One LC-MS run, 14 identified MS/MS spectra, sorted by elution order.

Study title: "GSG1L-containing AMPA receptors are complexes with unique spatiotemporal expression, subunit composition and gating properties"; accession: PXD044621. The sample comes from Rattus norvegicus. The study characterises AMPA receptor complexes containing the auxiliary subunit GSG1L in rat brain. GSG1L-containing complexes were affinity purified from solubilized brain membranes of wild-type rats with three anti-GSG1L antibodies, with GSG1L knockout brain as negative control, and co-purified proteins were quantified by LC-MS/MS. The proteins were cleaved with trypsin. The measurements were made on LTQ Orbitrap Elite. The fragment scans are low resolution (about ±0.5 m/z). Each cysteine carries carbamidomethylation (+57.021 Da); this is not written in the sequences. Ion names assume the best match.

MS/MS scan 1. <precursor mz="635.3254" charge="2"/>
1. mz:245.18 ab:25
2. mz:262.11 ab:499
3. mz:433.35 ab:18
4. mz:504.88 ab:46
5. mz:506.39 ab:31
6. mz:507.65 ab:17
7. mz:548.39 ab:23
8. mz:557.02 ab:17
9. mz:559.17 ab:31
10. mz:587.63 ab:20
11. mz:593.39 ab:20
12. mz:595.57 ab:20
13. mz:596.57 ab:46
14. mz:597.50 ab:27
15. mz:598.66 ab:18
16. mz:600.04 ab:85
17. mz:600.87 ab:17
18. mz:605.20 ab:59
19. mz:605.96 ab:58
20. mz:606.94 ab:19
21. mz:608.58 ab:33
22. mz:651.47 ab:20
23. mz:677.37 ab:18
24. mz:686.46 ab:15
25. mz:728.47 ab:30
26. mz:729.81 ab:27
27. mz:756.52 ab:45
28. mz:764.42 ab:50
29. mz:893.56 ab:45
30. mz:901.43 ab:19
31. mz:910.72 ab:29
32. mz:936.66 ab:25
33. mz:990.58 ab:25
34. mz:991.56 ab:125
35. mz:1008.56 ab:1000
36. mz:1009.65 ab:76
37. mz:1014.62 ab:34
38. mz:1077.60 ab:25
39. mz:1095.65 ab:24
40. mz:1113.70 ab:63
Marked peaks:
  245.18 y2-NH3
  262.11 y2
  504.88 b8++
  506.39 b4
  593.39 b5
  728.47 a6
  756.52 b6
  764.42 y6
  893.56 b7
  990.58 b8-H2O
  991.56 b8-NH3
  1008.56 b8
  1009.65 b8 isotope
  1014.62 y8
  1077.60 b9-H2O
  1113.70 y9
Top hit: RVLHSYHDSR
Estimated probability: 0.99
Calculated mass: 1268.6374 Da
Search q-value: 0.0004
Measured neutral mass: 1268.636 Da

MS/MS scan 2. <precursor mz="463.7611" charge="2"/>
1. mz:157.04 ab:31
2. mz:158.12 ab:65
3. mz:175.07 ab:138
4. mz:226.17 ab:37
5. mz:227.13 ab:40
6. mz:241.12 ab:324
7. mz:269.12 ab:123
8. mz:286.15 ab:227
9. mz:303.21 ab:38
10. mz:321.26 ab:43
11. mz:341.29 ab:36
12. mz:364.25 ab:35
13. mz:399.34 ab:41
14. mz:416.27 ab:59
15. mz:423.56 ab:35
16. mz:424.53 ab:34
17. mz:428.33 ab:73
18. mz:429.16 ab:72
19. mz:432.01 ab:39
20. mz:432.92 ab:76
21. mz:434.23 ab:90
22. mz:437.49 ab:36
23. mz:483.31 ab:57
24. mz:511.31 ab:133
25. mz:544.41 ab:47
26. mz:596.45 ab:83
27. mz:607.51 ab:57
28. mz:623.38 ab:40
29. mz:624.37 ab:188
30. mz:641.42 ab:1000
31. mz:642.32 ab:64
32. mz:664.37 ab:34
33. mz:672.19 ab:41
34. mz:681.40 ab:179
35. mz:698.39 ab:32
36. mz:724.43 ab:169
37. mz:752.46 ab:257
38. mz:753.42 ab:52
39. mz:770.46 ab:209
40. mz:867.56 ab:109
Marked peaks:
  158.12 y1-NH3
  175.07 y1
  269.12 b2-NH3
  286.15 b2
  303.21 y3
  321.26 y7++
  399.34 y4-NH3
  416.27 y4
  483.31 a5
  511.31 b5
  544.41 y6
  596.45 a6
  623.38 y7-H2O
  624.37 b6
  641.42 y7
  642.32 y7 isotope
  664.37 b7-NH3
  681.40 b7
  724.43 a8
  752.46 b8
  770.46 y8
Top hit: REPGALGAR
Estimated probability: 0.99
Calculated mass: 925.5094 Da
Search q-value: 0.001
Measured neutral mass: 925.508 Da

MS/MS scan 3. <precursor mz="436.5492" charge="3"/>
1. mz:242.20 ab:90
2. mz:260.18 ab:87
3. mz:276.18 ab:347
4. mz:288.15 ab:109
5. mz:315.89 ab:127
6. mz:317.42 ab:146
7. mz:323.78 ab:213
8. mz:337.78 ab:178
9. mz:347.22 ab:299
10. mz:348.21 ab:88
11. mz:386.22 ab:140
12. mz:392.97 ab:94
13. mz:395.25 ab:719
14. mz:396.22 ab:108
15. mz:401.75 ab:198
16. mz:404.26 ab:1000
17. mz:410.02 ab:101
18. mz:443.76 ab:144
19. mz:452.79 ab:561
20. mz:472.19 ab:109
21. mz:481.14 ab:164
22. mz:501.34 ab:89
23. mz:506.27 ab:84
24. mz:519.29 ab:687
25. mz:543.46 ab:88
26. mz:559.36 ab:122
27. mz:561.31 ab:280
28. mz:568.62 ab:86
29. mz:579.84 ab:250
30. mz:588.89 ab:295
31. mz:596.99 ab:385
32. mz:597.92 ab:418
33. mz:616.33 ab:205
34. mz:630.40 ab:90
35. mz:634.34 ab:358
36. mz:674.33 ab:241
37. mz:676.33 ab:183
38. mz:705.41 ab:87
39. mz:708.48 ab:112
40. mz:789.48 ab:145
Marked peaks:
  260.18 y5++
  276.18 y2
  337.78 b7++
  347.22 y3
  386.22 y4-H2O or b8-H2O++
  395.25 b8++
  401.75 y8++
  404.26 y4
  443.76 b9-H2O++
  452.79 b9++
  481.14 b10++ or y10++
  506.27 b5
  519.29 y5
  597.92 y12++
  634.34 y6
  674.33 b7
  705.41 y7
  789.48 b8
Top hit: LPHTGPADDGATR
Estimated probability: 0.99
Calculated mass: 1306.6266 Da
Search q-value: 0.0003
Measured neutral mass: 1306.626 Da

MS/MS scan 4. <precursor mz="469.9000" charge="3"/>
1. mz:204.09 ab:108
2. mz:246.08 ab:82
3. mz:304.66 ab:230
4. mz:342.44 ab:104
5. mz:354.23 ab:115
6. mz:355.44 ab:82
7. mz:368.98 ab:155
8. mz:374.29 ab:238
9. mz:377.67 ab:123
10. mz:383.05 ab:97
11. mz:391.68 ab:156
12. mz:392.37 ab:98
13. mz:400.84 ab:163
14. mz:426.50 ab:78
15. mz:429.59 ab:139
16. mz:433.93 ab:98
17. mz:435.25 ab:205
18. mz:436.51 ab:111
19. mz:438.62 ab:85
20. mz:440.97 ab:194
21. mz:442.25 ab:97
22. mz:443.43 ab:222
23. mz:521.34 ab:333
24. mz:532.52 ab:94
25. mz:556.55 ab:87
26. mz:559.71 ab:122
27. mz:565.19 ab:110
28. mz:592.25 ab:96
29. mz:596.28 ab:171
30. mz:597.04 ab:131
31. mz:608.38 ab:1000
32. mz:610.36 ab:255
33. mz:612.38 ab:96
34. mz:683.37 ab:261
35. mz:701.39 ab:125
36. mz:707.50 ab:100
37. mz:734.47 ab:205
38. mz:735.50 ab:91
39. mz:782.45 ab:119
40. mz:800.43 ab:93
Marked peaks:
  246.08 y2
  354.23 y6++
  374.29 y3
  400.84 b7++
  521.34 y4
  608.38 y5
  612.38 b5-H2O
  701.39 b6
  707.50 y6
  800.43 b7
Top hit: EKEQDAVSFQAR
Estimated probability: 0.90
Calculated mass: 1406.6790 Da
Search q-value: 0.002
Measured neutral mass: 1406.678 Da

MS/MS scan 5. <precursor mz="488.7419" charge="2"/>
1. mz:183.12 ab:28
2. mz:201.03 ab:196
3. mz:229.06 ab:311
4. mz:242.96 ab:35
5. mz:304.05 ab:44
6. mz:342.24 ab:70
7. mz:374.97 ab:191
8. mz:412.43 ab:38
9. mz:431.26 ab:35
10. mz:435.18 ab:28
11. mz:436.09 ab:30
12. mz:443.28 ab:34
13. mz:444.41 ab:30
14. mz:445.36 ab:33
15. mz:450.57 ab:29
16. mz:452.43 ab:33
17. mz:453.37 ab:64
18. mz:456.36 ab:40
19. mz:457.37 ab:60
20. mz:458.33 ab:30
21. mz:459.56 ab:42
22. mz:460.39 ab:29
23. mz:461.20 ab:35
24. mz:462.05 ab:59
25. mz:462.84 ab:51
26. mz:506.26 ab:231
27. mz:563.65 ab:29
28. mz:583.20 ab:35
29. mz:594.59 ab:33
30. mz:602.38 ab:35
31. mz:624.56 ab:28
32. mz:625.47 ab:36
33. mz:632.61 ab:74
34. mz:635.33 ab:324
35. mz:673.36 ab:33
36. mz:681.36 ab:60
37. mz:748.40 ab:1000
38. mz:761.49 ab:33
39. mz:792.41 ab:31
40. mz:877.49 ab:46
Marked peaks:
  201.03 a2
  229.06 b2
  304.05 y2
  342.24 b3
  374.97 y6++ or y3
  443.28 a4
  453.37 b4-H2O
  506.26 y4
  602.38 b5
  635.33 y5
  673.36 b6
  748.40 y6
  877.49 y7
Top hit: VELEMAER
Estimated probability: 0.99
Calculated mass: 975.4695 Da
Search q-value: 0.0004
Measured neutral mass: 975.469 Da

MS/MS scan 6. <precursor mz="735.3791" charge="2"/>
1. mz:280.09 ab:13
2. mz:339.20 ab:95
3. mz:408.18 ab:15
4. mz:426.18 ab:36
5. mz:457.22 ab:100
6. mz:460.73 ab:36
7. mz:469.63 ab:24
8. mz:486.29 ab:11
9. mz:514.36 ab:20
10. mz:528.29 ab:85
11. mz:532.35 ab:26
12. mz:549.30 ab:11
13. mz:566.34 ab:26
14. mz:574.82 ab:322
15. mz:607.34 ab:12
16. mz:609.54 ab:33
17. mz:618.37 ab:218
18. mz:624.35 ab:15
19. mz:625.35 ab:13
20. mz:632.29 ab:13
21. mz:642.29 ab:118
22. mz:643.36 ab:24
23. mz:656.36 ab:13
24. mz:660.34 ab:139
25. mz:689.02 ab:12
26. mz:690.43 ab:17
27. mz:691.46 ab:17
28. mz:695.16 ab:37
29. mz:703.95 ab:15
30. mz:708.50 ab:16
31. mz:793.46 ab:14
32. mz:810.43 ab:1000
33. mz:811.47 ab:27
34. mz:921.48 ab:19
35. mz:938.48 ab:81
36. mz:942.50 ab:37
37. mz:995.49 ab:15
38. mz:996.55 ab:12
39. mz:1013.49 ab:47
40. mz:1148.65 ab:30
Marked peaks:
  457.22 y4
  469.63 y9++
  514.36 b5-H2O
  528.29 y5
  532.35 b5
  574.82 y11++
  609.54 y12-H2O++
  618.37 y12++
  642.29 b6-H2O
  656.36 y6
  660.34 b6
  810.43 y8
  811.47 y8 isotope
  938.48 y9
  942.50 b9
  995.49 b10-H2O
  1013.49 b10
  1148.65 y11
Top hit: SFSPLQPGQAPQGR
Estimated probability: 0.99
Calculated mass: 1468.7423 Da
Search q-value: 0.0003
Measured neutral mass: 1468.744 Da

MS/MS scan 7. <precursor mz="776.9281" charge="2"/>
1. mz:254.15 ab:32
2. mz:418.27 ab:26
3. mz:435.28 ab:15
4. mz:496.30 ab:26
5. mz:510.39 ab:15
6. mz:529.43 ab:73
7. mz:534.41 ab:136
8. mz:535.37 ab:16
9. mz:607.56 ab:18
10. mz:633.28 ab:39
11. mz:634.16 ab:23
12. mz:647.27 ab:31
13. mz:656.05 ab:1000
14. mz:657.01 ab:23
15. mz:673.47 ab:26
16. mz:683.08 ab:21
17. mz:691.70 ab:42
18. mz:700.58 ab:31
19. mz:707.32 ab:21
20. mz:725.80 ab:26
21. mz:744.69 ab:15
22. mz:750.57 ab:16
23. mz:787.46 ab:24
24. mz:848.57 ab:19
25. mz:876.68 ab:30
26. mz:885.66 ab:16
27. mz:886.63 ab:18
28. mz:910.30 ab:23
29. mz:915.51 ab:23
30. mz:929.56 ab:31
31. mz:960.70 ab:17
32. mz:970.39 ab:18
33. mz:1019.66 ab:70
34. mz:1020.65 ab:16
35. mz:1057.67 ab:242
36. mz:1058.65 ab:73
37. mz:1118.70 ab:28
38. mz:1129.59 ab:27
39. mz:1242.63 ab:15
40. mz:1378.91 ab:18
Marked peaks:
  418.27 y3-NH3
  435.28 y3
  496.30 b4
  529.43 y9++
  534.41 y4
  535.37 y4 isotope
  656.05 y11++
  673.47 b6-NH3
  1019.66 b9
  1020.65 b9 isotope
  1057.67 y9
  1058.65 y9 isotope
  1118.70 b10
  1378.91 b12
Top hit: LEPRPPVTEVPYR
Estimated probability: 0.99
Calculated mass: 1551.8409 Da
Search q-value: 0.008
Measured neutral mass: 1551.842 Da

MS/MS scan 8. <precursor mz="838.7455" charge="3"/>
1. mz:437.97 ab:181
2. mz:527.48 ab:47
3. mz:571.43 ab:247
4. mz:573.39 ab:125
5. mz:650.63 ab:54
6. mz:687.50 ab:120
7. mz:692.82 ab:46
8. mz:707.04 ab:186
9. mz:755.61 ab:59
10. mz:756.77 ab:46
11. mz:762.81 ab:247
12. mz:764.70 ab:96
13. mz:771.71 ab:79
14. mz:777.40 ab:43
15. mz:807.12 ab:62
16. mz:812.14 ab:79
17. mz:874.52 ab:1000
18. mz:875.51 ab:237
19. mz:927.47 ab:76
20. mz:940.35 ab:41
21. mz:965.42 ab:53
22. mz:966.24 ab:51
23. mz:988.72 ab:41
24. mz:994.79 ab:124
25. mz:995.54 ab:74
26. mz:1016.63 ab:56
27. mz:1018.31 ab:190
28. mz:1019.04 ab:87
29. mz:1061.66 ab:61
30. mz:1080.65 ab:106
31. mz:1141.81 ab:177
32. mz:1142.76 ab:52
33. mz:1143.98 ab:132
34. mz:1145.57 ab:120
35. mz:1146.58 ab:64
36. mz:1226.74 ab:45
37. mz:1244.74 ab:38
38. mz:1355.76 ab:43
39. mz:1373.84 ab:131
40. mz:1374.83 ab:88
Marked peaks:
  437.97 y9++
  571.43 y12++
  573.39 b10++
  687.50 b12++
  755.61 b14-H2O++
  762.81 y22+++
  764.70 b14++
  777.40 y8
  812.14 b15-H2O++
  874.52 y9
  875.51 y9 isotope
  1016.63 b9
  1141.81 y12
  1142.76 y12 isotope
  1143.98 y22++
  1145.57 b10
  1146.58 b10 isotope
  1226.74 b11-H2O
  1244.74 b11
  1355.76 b12-H2O
  1373.84 b12
  1374.83 b12 isotope
Top hit: EVPGADRYQEVEPGIPGSAATSQR
Estimated probability: 0.90
Calculated mass: 2513.2146 Da
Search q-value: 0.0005
Measured neutral mass: 2513.215 Da

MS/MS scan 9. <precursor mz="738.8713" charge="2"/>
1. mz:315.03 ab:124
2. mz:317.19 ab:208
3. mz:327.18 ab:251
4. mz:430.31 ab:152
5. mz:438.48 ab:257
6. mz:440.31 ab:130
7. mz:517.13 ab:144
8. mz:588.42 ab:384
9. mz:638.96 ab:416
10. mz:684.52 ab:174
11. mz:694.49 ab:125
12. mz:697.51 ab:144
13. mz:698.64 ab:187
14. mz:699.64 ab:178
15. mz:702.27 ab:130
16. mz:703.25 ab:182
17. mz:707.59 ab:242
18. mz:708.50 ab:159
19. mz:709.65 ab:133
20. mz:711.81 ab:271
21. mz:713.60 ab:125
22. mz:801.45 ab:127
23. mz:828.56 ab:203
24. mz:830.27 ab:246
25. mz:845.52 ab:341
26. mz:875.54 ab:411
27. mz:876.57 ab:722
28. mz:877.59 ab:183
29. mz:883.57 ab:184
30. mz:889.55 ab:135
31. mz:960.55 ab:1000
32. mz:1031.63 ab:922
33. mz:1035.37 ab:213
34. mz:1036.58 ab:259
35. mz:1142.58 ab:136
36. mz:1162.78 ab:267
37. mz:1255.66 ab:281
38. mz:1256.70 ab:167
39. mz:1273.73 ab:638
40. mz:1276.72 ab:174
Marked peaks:
  317.19 y3
  430.31 y4
  588.42 y6
  638.96 y12++
  828.56 y8-NH3
  845.52 y8
  889.55 b8
  960.55 y9
  1031.63 y10
  1142.58 b11-H2O
  1255.66 b12-H2O
  1256.70 b12-H2O isotope
  1273.73 b12
  1276.72 y12
Top hit: SLNMADQEGTLIGK
Estimated probability: 0.99
Calculated mass: 1475.7290 Da
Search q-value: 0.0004
Measured neutral mass: 1475.728 Da

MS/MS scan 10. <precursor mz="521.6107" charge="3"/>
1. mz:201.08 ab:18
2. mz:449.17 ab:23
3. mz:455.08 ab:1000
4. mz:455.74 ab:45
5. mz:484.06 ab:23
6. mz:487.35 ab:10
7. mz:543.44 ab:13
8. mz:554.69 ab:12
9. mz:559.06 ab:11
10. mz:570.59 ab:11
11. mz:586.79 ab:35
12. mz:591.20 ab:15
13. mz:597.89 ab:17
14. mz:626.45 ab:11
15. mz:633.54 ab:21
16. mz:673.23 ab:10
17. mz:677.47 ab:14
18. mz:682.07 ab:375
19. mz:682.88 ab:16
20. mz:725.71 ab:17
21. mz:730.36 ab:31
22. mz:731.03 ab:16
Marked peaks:
  455.08 b9++ or y12+++
  484.06 y13+++
  633.54 y11++
  682.07 y12++
Top hit: LSPASPELILDHDR
Estimated probability: 0.90
Calculated mass: 1561.8100 Da
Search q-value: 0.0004
Measured neutral mass: 1561.810 Da

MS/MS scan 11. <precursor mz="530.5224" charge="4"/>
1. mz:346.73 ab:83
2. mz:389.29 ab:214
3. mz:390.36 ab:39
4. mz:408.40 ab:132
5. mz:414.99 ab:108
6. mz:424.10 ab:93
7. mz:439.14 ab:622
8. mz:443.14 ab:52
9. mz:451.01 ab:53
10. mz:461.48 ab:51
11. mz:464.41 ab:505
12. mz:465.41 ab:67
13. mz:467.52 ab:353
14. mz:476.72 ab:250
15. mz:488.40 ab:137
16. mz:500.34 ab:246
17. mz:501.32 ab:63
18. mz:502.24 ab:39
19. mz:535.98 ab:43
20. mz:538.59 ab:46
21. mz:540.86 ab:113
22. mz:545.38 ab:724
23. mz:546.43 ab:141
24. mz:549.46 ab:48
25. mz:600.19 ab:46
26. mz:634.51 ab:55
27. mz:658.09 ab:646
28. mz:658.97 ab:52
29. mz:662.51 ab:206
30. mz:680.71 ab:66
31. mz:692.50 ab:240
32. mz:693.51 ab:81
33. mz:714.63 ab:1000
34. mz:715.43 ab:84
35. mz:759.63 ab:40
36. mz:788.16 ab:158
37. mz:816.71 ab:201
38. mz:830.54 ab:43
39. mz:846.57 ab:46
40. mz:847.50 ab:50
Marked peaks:
  346.73 y6++
  389.29 y3
  390.36 y3 isotope
  439.14 b10+++
  467.52 b7++
  476.72 b11+++
  488.40 y4
  500.34 b4
  501.32 b4 isotope
  535.98 b8++
  540.86 y13+++
  545.38 y5
  546.43 y5 isotope
  658.09 b10++
  692.50 y6
  693.51 y6 isotope
  714.63 b11++
  788.16 b12++
  816.71 b13++
Top hit: LRDDNRYHEDIFGVTLR
Estimated probability: 0.99
Calculated mass: 2118.0606 Da
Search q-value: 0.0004
Measured neutral mass: 2118.060 Da

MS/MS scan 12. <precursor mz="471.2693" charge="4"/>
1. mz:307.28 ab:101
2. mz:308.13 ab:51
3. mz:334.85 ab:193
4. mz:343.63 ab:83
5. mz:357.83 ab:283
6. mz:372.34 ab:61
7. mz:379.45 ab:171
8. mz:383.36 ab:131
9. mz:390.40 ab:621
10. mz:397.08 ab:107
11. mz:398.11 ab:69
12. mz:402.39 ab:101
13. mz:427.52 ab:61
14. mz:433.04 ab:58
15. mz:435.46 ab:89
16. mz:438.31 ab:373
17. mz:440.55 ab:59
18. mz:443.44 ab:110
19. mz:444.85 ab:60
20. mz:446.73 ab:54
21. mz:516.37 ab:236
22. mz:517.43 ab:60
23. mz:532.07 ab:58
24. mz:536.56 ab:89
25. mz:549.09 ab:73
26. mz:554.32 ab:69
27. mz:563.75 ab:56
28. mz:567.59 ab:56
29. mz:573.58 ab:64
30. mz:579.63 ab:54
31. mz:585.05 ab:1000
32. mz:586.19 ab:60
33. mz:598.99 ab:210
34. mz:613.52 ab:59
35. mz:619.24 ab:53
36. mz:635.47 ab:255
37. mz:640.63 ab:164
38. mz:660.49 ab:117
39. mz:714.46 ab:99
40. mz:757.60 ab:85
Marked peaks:
  307.28 b5++
  357.83 b6++
  379.45 y7++
  390.40 y11+++
  443.44 y8++
  516.37 b4
  517.43 b4 isotope
  536.56 y10++
  585.05 y11++
  613.52 b5
  635.47 y12++
  660.49 y6 or b12++
  714.46 b6
  757.60 y7 or y14++
Top hit: DRPFPTPVSKPPVFLGK
Estimated probability: 0.99
Calculated mass: 1881.0513 Da
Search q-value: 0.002
Measured neutral mass: 1881.048 Da

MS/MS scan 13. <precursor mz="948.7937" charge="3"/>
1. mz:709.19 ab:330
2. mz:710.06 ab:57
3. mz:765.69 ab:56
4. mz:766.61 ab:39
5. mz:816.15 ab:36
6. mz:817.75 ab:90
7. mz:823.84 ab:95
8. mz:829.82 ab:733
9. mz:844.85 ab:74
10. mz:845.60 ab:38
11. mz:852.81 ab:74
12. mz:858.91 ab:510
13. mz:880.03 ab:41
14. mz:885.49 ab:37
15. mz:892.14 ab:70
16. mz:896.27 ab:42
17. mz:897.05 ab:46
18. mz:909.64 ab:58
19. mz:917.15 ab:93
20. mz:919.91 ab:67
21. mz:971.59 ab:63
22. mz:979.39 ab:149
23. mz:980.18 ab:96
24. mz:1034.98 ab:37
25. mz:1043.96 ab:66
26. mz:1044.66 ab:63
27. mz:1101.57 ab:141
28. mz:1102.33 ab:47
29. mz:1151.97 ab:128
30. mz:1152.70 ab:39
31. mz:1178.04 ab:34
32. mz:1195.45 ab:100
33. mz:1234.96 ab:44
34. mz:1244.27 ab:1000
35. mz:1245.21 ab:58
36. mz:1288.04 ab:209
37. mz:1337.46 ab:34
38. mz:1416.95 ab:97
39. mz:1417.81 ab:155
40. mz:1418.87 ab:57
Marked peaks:
  709.19 y14++
  765.69 y15++
  816.15 y16++
  829.82 y25+++
  880.03 y18++
  971.59 y9
  979.39 y20++
  1151.97 y23++
  1195.45 y24++
Top hit: ATVSPSTDETPAGTLPGGSFSHSALSVDR
Estimated probability: 0.90
Calculated mass: 2843.3573 Da
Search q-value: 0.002
Measured neutral mass: 2843.359 Da

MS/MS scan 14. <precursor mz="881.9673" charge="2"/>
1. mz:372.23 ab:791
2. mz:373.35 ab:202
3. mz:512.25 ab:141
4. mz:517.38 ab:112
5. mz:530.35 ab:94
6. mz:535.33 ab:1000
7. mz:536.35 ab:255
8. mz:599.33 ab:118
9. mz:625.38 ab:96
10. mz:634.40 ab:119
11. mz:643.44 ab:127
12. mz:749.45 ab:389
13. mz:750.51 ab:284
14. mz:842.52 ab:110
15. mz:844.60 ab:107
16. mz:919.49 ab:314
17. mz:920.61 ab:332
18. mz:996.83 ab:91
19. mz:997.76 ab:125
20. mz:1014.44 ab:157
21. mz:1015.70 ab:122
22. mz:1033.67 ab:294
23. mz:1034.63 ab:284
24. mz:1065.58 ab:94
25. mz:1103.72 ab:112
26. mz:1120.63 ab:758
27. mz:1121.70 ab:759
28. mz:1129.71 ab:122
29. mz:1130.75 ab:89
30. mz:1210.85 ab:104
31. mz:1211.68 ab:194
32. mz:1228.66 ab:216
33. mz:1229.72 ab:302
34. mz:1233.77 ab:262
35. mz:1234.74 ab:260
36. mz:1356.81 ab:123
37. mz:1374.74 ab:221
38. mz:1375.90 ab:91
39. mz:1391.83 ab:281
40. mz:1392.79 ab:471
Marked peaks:
  372.23 y3
  373.35 y3 isotope
  512.25 b5-H2O
  517.38 y4-H2O or y9++
  530.35 b5
  535.33 y4
  536.35 y4 isotope
  625.38 b6-H2O
  634.40 y5
  643.44 b6
  749.45 y6
  844.60 b8
  919.49 y8
  1014.44 b10
  1033.67 y9
  1120.63 y10
  1129.71 b11
  1130.75 b11 isotope
  1211.68 b12-NH3
  1228.66 b12
  1233.77 y11
  1374.74 b13-NH3
  1375.90 b13-NH3 isotope
  1391.83 b13
Top hit: ITSDLLSNGIDVYPQK
Estimated probability: 0.99
Calculated mass: 1761.9149 Da
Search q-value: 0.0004
Measured neutral mass: 1761.920 Da